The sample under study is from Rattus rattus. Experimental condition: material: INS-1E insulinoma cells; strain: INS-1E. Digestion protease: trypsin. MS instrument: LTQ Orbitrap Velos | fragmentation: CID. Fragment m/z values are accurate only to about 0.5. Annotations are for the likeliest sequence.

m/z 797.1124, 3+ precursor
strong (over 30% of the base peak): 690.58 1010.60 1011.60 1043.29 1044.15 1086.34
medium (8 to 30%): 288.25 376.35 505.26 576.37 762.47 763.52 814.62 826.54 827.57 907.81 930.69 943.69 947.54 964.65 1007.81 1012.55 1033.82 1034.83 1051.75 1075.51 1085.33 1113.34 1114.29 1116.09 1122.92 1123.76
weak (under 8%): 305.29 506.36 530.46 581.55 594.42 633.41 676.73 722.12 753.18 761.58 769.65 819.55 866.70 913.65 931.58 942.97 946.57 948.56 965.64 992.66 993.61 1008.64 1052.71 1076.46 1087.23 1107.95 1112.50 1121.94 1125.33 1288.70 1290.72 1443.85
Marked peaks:
| m/z | ion |
|---|---|
| 288.25 | y2 |
| 376.35 | b1 |
| 505.26 | b2 |
| 506.36 | b2 isotope |
| 530.46 | y4 |
| 576.37 | b3 |
| 633.41 | b4 |
| 690.58 | b8++ |
| 722.12 | y10++ |
| 762.47 | b5 |
| 763.52 | b5 isotope |
| 814.62 | y12++ |
| 819.55 | b6 |
| 826.54 | y7 |
| 827.57 | y7 isotope |
| 866.70 | b12++ |
| 907.81 | y14++ |
| 913.65 | y8 |
| 930.69 | b13++ |
| 942.97 | y15++ |
| 947.54 | b7 |
| 948.56 | b7 isotope |
| 992.66 | y9-H2O |
| 1007.81 | y16++ |
| 1010.60 | y9 |
| 1011.60 | y9 isotope |
| 1051.75 | b15++ |
Sequences that fit:
- [iTRAQ8plex]-AEAGEGQK[iTRAQ8plex]PSPAQLELR (confidence 0.99)
PTMs: an iTRAQ 8-plex tag on the N-terminus and an iTRAQ 8-plex tag on K8 | Precursor mass error: -2.9 ppm | Explained intensity: 52% | Precursor neutral mass: 2388.315 Da | Stretches of unproven order: P11-A12, L14-E15, L16-R17